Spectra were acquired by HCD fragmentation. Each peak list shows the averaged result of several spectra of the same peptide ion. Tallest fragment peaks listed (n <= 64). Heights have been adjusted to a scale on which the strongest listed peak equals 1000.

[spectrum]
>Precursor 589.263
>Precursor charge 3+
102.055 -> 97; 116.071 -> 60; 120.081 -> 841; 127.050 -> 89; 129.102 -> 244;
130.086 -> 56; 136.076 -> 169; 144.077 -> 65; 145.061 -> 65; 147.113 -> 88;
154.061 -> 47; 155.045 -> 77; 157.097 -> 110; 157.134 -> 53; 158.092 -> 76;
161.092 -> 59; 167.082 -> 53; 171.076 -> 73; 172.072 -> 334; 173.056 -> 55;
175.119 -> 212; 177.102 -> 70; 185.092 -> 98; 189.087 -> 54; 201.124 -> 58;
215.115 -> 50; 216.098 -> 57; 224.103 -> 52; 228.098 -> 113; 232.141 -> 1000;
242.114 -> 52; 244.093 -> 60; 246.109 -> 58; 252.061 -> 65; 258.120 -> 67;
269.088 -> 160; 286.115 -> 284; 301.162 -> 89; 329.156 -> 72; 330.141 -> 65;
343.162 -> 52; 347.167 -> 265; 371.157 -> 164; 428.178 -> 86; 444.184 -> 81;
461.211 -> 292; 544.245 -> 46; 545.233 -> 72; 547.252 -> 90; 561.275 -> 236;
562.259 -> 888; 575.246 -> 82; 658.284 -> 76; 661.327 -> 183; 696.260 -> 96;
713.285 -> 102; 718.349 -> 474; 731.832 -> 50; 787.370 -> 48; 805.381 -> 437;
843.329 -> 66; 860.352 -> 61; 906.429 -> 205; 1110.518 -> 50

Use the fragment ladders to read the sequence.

The precursor at m/z 589.263 with charge 3+ has a neutral mass of 1764.767 Da.

From a start of water plus a proton (19.018), the y ions read from the C-terminal end:
y1 175.119: +156.101 = R
y2 232.141: +57.022 = G
y3 347.167: +115.026 = maybe D
y4 461.211: +114.044 = N
y5 562.259: +101.048 = T
y6 661.327: +99.068 = V
y7 718.349: +57.022 = G
y8 805.381: +87.032 = S
y9 906.429: +101.048 = T
y11 1110.518: +204.089 = a gap that fits F + G (order open)
From the end of the y ladder to the whole peptide (MH+): 655.26 = residues left unassigned

Reading the b ions from the N-terminus, with a proton (1.007) as the start:
b2 172.072: +171.065 = a gap that fits G + N (order open)
b3 286.115: +114.043 = N
b 713.285: +427.170 = residues left unassigned
b 860.352: +147.067 = F

b 286.115 plus y 1110.518 differs from the neutral mass plus two protons by 370.15 = residues left unassigned
b 713.285 plus y 1110.518 differs from the neutral mass plus two protons by 57.02 = G

So far the sequence reads (171.065 Da)N(370.15 Da)GFTSGVTN(115.026 Da)GR, with masses in place of the unread parts.

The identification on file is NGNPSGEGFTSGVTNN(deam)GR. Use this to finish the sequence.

171.065 = NG (calculated 171.064)
370.15 = PSGE (calculated 370.149)
115.026 = N(deam) (calculated 115.027)
Its calculated mass is 1764.766 Da, and the precursor gives 1764.767.

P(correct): 99%
Explained peaks:
232.141 → y2
562.259 → y5
120.081 → immonium F
718.349 → y7
805.381 → y8
172.072 → b2
461.211 → y4
286.115 → b3
347.167 → y3
129.102 → int GV-CO
175.119 → y1
906.429 → y9
661.327 → y6
371.157 → int PSGE
269.088 → b3-NH3
228.098 → int TSG-H2O
157.097 → int GV
713.285 → b8
185.092 → int PS
102.055 → immonium E
696.260 → b8-NH3
547.252 → y11-NH3++
127.050 → int SG-H2O
428.178 → int PSGEG
575.246 → int PSGEGF
444.184 → y4-NH3
155.045 → b2-NH3
158.092 → y1-NH3
171.076 → int TS-H2O
545.233 → y5-NH3
329.156 → y3-H2O
258.120 → a3
843.329 → b9-NH3
145.061 → int SG
144.077 → a2
330.141 → y3-NH3
860.352 → b9
244.093 → int GEG
161.092 → int TS-CO
246.109 → int TSG
201.124 → int VT
216.098 → int TN
173.056 → int N(deam)G
189.087 → int TS
167.082 → int PS-H2O
224.103 → int PSG-H2O
242.114 → int PSG
731.832 → y15-H2O++
1110.518 → y11
215.115 → y2-NH3
787.370 → y8-H2O
154.061 → b2-H2O
544.245 → y5-H2O